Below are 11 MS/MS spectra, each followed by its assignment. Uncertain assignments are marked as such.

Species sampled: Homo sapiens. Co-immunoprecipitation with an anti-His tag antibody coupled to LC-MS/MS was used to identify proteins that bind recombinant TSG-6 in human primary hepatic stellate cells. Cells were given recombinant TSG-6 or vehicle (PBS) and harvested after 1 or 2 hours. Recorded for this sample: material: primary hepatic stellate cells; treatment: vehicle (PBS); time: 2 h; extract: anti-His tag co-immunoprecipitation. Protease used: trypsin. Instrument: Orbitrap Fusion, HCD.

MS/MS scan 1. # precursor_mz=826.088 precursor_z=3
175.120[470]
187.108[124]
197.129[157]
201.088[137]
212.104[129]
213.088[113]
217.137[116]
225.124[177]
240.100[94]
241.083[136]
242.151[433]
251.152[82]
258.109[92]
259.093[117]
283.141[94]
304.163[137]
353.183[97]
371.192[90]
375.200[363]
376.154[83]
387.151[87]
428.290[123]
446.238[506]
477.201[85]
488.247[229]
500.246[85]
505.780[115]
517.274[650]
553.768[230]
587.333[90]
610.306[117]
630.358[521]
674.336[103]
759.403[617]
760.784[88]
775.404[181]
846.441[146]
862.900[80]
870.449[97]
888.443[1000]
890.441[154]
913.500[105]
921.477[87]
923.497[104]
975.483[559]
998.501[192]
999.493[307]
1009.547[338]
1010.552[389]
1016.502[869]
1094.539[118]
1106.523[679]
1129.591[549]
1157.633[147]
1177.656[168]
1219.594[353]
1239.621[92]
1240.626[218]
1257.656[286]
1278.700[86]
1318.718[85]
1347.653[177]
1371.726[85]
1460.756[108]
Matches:
1. K[+58.0055]LKSMEAEMIQLQEELAAAER: likely
Peak assignments:
y1: 175.120
int EA: 201.088
int QE-H2O: 240.100
int EE-H2O: 241.083
int IQ: 242.151
int QE: 258.109
int EE: 259.093
y2: 304.163
int LQE-H2O: 353.183
int LQE: 371.192
y3: 375.200
int QEE: 387.151
b3: 428.290
y4: 446.238
b8++: 488.247
y5-NH3: 500.246
y5: 517.274
b9++: 553.768
b10++: 610.306
y6: 630.358
b11++: 674.336
y7: 759.403
b6: 775.404
b7: 846.441
y8: 888.443
b8: 975.483
y9-H2O: 998.501
y9: 1016.502
b9: 1106.523
y10: 1129.591
b10: 1219.594
y11-H2O: 1239.621
y11-NH3: 1240.626
y11: 1257.656
b11: 1347.653
b12: 1460.756

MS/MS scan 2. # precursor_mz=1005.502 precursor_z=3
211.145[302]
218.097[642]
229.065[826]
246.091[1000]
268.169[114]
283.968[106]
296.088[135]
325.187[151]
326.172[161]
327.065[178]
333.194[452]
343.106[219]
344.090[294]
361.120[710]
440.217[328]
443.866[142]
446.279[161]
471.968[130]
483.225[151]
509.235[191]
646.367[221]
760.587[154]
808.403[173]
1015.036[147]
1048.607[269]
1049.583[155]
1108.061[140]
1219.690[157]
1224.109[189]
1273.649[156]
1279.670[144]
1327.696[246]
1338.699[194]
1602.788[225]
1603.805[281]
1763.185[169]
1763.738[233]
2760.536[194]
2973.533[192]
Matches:
1. NMDPLN[+0.9840]DNVATLLHQSSDRFVAELWK: long shot
2. NMDPLNDN[+0.9840]VATLLHQSSDRFVAELWK: long shot
3. NMDPLNDNVATLLHQ[+0.9840]SSDRFVAELWK: long shot
The fragments leave the site open.
Peak assignments (first sequence):
int PL: 211.145
a2: 218.097
b2-NH3: 229.065
b2: 246.091
int DPL: 326.172
y2: 333.194
b3-H2O: 343.106
b3-NH3: 344.090
b3: 361.120
y3: 446.279
y5: 646.367
y8: 1048.607
y23++: 1327.696
y13: 1602.788
y13 iso1: 1603.805

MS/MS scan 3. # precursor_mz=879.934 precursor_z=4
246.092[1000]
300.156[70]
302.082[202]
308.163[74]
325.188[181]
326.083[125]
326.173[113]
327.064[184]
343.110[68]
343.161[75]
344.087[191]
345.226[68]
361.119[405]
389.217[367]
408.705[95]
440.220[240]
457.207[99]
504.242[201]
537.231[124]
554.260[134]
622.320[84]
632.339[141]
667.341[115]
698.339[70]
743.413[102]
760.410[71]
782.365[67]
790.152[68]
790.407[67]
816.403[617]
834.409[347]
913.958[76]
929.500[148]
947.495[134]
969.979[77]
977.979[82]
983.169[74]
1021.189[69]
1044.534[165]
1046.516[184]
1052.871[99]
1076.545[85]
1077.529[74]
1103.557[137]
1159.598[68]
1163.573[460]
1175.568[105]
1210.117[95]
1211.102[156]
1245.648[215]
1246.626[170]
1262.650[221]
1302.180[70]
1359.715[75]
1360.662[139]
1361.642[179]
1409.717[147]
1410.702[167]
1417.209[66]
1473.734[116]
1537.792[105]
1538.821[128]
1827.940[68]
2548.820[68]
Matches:
1. NMDPLNDNIATLLHQSSDKFVSELW[+15.9949]KDVDR: very likely
Theoretical neutral mass: 3515.6991 Da; Share of listed intensity explained: 66%
Peak assignments:
b2: 246.092
y5-NH3++: 308.163
int PLN: 325.188
int DPL: 326.173
b3-H2O: 343.110
int LND: 343.161
b3-NH3: 344.087
b3: 361.119
y3: 389.217
y6-H2O++: 408.705
int LNDN: 457.207
y4: 504.242
int PLNDN: 554.260
y5: 632.339
int PLNDNI: 667.341
y12-H2O++: 760.410
y6-H2O: 816.403
y6: 834.409
y15++: 913.958
y7-H2O: 929.500
y7: 947.495
y16++: 977.979
y17++: 1046.516
y27+++: 1052.871
y8: 1076.545
y19++: 1159.598
y9: 1163.573
y20++: 1210.117
y21++: 1245.648
y10: 1262.650
y22++: 1302.180
y11: 1409.717
y25++: 1473.734
y12: 1537.792

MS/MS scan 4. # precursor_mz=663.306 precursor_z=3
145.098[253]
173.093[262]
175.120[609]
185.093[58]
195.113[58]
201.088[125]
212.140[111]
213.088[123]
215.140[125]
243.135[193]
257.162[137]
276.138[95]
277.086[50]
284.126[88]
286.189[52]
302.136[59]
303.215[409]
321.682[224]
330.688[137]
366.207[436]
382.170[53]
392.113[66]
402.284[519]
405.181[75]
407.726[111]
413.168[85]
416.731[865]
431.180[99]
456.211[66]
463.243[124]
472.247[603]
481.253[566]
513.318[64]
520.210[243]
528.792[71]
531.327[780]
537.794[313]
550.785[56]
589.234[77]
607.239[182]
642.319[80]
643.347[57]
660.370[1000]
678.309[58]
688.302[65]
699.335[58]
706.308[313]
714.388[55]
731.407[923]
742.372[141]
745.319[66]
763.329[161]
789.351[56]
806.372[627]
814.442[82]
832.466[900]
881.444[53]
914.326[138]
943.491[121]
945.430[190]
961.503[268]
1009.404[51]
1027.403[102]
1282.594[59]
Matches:
1. KM[+15.9949]EDSVGC[+47.9847]LETAEEVKR: very likely
Theoretical neutral mass: 1986.8874 Da; Share of listed intensity explained: 81%
Peak assignments:
int TA-CO: 145.098
int TA: 173.093
y1: 175.120
int AE: 201.088
b2-CH4SO: 212.140
int LE-CO: 215.140
int LE: 243.135
y4-H2O++: 257.162
b2: 276.138
int M[+15.9949]E: 277.086
int DSV-H2O: 284.126
y2-NH3: 286.189
int DSV: 302.136
y2: 303.215
y5-H2O++: 321.682
y5++: 330.688
y6++: 366.207
b7++: 382.170
int M[+15.9949]ED: 392.113
y3: 402.284
b3: 405.181
y7-H2O++: 407.726
y7++: 416.731
int EDSV: 431.180
b4-CH4SO: 456.211
y8-H2O++: 472.247
y8++: 481.253
y4-H2O: 513.318
b4: 520.210
y9-H2O++: 528.792
y4: 531.327
y9++: 537.794
b5-H2O: 589.234
b5: 607.239
y5-NH3: 643.347
y5: 660.370
b6-H2O: 688.302
b7-CH4SO: 699.335
b6: 706.308
y6: 731.407
b7-H2O: 745.319
b7: 763.329
y7-H2O: 814.442
b8: 914.326
y8-H2O: 943.491
y8: 961.503
b9-H2O: 1009.404
b9: 1027.403
y11: 1282.594

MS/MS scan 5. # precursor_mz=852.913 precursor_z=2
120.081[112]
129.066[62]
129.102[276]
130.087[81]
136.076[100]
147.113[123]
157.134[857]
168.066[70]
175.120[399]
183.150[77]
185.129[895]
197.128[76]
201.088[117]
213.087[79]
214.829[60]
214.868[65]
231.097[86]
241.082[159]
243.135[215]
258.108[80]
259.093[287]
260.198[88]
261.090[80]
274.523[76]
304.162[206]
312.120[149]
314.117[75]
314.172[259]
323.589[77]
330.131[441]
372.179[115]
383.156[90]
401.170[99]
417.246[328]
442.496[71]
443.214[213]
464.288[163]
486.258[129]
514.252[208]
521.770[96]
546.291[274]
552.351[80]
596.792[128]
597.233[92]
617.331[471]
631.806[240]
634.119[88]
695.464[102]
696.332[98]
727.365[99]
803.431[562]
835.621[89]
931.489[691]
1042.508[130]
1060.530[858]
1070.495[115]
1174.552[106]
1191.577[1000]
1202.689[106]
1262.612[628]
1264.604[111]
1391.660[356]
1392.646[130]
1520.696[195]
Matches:
1. ALEEAMEQK[+58.0055]AELER: likely
Peak assignments:
a2: 157.134
y1: 175.120
b2: 185.129
int EA: 201.088
int EE-CO: 231.097
int EE-H2O: 241.082
int LE: 243.135
int EQ: 258.108
int EE: 259.093
int ME: 261.090
y2: 304.162
int EEA-H2O: 312.120
b3: 314.172
int EEA: 330.131
int LEE: 372.179
y3: 417.246
b4: 443.214
a5: 486.258
b5: 514.252
y8-H2O++: 521.770
y4: 546.291
y5: 617.331
y10++: 631.806
y11++: 696.332
y6: 803.431
y7: 931.489
y8-H2O: 1042.508
y8: 1060.530
b9-H2O: 1070.495
y9-NH3: 1174.552
y9: 1191.577
y10: 1262.612
y11: 1391.660
y12: 1520.696

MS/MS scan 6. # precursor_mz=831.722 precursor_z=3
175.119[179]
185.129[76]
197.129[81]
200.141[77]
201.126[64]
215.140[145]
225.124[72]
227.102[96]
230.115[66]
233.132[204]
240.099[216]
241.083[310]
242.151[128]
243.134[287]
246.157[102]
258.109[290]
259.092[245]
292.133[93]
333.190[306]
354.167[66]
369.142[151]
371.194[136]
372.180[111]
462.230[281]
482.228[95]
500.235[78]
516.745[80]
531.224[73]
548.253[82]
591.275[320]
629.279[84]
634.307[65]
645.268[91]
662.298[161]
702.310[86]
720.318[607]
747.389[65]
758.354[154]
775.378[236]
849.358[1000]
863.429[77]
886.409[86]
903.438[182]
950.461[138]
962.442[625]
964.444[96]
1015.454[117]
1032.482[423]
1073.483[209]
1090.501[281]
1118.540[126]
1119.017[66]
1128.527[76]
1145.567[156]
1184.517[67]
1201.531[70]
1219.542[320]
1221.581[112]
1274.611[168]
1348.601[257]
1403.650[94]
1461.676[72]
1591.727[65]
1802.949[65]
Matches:
1. KM[+31.9898]QQNIQELEEQLEEEESAR: very likely
Theoretical neutral mass: 2492.1337 Da; Share of listed intensity explained: 84%
Peak assignments:
y1: 175.119
int EL-CO: 215.140
int EL-H2O: 225.124
int QE-CO: 230.115
int QE-H2O: 240.099
int EE-H2O: 241.083
int IQ: 242.151
int EL: 243.134
y2: 246.157
int QE: 258.109
int EE: 259.092
b2: 292.133
y3: 333.190
int ELE-H2O: 354.167
int IQE: 371.194
int ELE: 372.180
y4: 462.230
int QELE: 500.235
b8++: 516.745
b4-NH3: 531.224
b4: 548.253
y5: 591.275
b5-NH3: 645.268
b5: 662.298
y6-H2O: 702.310
y6: 720.318
a6: 747.389
b6-NH3: 758.354
b6: 775.378
y7: 849.358
b7-NH3: 886.409
b7: 903.438
y8: 962.442
y16-H2O++: 964.444
b8-NH3: 1015.454
b8: 1032.482
y9-NH3: 1073.483
y9: 1090.501
b9: 1145.567
y10-H2O: 1201.531
y10: 1219.542
b10: 1274.611
y11: 1348.601
b11: 1403.650
y12: 1461.676

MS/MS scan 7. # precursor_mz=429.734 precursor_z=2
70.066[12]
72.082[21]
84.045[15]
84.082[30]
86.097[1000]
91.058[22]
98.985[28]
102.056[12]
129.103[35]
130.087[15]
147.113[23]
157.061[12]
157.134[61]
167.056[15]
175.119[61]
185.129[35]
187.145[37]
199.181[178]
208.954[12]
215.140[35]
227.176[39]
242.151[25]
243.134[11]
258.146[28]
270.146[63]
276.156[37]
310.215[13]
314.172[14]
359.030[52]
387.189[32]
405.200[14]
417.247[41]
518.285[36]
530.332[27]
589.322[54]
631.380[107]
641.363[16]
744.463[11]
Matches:
1. [+27.9949]-GALALEEK: very likely
Theoretical neutral mass: 857.4494 Da; Share of listed intensity explained: 70%
Peak assignments:
E-H2O immonium: 84.045
K-NH3 immonium: 84.082
L/I immonium: 86.097
E immonium: 102.056
y1-H2O: 129.103
y1-NH3: 130.087
y1: 147.113
b2: 157.061
int AL-CO: 157.134
int AL: 185.129
int LE-CO: 215.140
a3: 242.151
int LE: 243.134
y2-H2O: 258.146
b3: 270.146
y2: 276.156
int ALE: 314.172
y3-H2O: 387.189
y3: 405.200
y4: 518.285
y5: 589.322

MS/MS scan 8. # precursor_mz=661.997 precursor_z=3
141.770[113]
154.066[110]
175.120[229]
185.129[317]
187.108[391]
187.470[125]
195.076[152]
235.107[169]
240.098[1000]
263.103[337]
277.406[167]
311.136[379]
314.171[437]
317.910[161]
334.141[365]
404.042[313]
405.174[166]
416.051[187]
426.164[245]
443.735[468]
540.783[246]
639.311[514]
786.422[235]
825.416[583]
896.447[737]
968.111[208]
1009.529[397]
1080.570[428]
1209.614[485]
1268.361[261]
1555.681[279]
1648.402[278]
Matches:
1. EQADFALEALAK[+58.0055]ATYER: long shot
2. EQADFAIEALAK[+58.0055]ATYER: long shot
These differ only by I and L, which have the same mass.
Peak assignments (first sequence):
y1: 175.120
int AL: 185.129
int DF-CO: 235.107
b2-H2O: 240.098
int DF: 263.103
b3-H2O: 311.136
int ALE: 314.171
int ADF: 334.141
b4-H2O: 426.164
y9++: 540.783
y5: 639.311
y6: 825.416
y7: 896.447
y8: 1009.529
y9: 1080.570
y10: 1209.614

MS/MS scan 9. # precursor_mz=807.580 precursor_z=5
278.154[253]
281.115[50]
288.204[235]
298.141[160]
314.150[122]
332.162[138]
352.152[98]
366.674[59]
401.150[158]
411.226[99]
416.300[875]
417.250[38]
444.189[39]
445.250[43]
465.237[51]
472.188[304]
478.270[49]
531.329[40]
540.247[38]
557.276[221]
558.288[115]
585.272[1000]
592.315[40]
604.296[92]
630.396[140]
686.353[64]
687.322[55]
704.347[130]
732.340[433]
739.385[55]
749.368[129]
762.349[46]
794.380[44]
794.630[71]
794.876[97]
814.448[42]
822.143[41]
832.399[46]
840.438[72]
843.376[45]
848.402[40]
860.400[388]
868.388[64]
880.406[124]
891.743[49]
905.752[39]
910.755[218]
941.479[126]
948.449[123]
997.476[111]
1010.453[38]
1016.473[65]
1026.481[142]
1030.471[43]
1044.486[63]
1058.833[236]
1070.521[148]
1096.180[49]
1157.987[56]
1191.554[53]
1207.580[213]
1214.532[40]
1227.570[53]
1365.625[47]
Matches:
1. C[+71.0371]PEALFQPSFLGMESC[+71.0371]GIHETTFNSIMKC[+71.0371]DVDIR isolated at M+2: toss-up
Peak assignments:
y2: 288.204
int PEA: 298.141
int PSF-H2O: 314.150
int PSF: 332.162
b3: 401.150
int PEAL: 411.226
b4: 472.188
a5: 557.276
b5: 585.272
int PEALFQ: 686.353
a6: 704.347
b6: 732.340
b7-NH3: 843.376
b7: 860.400
b9-H2O: 1026.481
b9: 1044.486
b10: 1191.554

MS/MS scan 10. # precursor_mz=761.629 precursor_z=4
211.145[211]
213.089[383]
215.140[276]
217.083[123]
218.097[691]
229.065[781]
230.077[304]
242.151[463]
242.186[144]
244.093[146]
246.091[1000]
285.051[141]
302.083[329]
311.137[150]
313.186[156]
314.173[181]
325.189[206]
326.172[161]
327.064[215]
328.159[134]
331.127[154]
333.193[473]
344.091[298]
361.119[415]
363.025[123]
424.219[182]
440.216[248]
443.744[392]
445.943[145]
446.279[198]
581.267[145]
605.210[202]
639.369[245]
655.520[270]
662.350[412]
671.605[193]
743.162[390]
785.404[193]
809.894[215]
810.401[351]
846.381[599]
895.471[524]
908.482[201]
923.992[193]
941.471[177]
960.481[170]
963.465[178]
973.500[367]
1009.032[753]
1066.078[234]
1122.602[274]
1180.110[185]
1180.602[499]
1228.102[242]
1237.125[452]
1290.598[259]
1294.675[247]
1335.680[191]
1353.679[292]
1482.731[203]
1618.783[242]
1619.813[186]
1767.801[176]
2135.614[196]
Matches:
1. NMDPLNDNIATLLHQSS[+27.9949]DKFVSELWK: toss-up
2. NMDPLNDNIATLLHQS[+27.9949]SDKFVSELWK: toss-up
3. NMDPLNDNIATLLHQSSDK[+27.9949]FVSELWK: long shot
The fragments leave the site open.
Peak assignments (first sequence):
int PL: 211.145
int DP: 213.089
int TL: 215.140
int SE: 217.083
a2: 218.097
b2-NH3: 229.065
int ND: 230.077
b2: 246.091
int PLN: 325.189
int DPL: 326.172
int QSS[+27.9949]: 331.127
y2: 333.193
b3-NH3: 344.091
b3: 361.119
int DPLN: 440.216
y3: 446.279
y5: 662.350
y23++++: 671.605
y13++: 809.894
y13++ iso1: 810.401
y7: 908.482
y16++: 973.500
y17++: 1009.032
y19++: 1122.602
y20++: 1180.110
y20++ iso1: 1180.602
y21-H2O++: 1228.102
y21++: 1237.125
b23-H2O++: 1290.598
y11-H2O: 1335.680
y11: 1353.679
y13: 1618.783

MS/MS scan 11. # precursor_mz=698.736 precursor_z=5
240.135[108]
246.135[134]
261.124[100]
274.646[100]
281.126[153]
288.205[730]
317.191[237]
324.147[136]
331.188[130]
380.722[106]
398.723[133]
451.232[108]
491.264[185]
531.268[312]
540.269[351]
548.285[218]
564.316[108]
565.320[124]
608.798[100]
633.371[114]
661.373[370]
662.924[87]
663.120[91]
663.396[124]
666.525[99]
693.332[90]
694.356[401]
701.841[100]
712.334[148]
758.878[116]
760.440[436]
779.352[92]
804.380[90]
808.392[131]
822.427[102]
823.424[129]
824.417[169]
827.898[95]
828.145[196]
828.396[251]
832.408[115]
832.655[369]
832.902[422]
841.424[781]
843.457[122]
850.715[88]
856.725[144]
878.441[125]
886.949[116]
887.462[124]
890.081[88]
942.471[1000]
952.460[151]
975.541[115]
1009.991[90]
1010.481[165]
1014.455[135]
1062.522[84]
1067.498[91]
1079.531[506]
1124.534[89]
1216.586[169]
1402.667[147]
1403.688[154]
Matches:
1. YPIEHGIITNW[+31.9898]DDMEKIWHHTFYNELR: likely
Peak assignments:
b2: 261.124
y2: 288.205
int WH: 324.147
y8-H2O++: 531.268
y8++: 540.269
y9++: 608.798
y10-NH3++: 693.332
y5: 694.356
y10++: 701.841
b19+++: 804.380
y12++: 822.427
y6: 841.424
y13-NH3++: 878.441
y13++: 886.949
y7: 942.471
y14++: 952.460
y15++: 1009.991
y16++: 1067.498
y8: 1079.531
y9: 1216.586
y10: 1402.667